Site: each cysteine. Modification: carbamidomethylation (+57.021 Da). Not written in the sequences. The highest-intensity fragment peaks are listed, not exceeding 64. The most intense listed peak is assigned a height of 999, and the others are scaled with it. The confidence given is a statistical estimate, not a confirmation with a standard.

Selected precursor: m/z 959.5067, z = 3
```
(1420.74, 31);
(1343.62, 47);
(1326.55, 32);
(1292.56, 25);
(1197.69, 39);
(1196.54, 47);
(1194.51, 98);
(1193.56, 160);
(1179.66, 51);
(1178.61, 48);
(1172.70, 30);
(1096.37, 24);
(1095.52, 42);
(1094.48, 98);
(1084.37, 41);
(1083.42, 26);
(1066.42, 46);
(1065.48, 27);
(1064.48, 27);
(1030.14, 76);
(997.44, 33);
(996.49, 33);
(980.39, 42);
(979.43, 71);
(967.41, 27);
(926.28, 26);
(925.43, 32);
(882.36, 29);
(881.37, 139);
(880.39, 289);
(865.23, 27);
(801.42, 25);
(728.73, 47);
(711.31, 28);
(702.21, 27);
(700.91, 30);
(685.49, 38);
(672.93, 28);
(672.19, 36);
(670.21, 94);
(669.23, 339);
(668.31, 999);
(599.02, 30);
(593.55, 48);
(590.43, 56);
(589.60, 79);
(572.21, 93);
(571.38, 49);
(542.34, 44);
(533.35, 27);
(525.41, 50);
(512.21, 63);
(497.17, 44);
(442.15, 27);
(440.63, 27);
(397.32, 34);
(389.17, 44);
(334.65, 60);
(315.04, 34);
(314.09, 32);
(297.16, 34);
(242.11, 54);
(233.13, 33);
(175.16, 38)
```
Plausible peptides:
1) VTNPVGE(me)DVASIFLQVVDVPDPPEAVR	more likely than not, 70%
Measured neutral mass: 2875.498 Da
Ions assigned:
668.31 y6
669.23 y6 M+1
880.39 y8
1193.56 y11
881.37 y8 M+1
1094.48 y10
1194.51 y11 M+1
334.65 y6++
571.38 y5
1178.61 b12-H2O
1196.54 b12
1343.62 b13
1066.42 b11-NH3
1095.52 y10 M+1
1197.69 b12 M+1
175.16 y1
297.16 b3-H2O
315.04 b3
996.49 b10
925.43 b9
1420.74 y13
711.31 b7
440.63 y8++
1292.56 y12

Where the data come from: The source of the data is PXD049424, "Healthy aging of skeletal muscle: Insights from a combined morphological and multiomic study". Material from Homo sapiens was analysed. The sample: material: skeletal muscle biopsy; clinical group: healthy (no neuromuscular disorder); extract: whole tissue protein lysate, tryptic digest. Digest: trypsin. Instrument = Orbitrap Fusion Lumos; fragmentation = HCD. Low-resolution MS/MS; allow 0.5 m/z on fragment masses.